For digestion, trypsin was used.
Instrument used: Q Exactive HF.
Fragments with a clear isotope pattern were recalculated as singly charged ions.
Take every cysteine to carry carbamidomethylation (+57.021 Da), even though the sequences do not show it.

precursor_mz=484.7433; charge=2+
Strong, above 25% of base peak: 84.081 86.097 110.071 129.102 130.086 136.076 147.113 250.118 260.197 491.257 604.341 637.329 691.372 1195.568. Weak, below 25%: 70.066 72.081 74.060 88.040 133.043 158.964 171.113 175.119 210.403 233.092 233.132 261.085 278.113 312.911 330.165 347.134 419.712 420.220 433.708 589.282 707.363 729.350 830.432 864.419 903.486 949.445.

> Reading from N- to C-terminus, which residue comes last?
R (arginine).

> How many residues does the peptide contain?
Its length is 9 residues.

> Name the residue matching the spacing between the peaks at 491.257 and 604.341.
For a gap of 113.084, the match is leucine or isoleucine (L/I), with residue mass 113.084.

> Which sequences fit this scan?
{"NYSLASSAR": "99%"}

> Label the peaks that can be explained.
86.097 -> immonium L/I, 136.076 -> immonium Y, 175.119 -> y1, 250.118 -> a2, 261.085 -> b2-NH3, 278.113 -> b2, 347.134 -> b3-H2O, 420.220 -> y4, 491.257 -> y5, 604.341 -> y6, 691.372 -> y7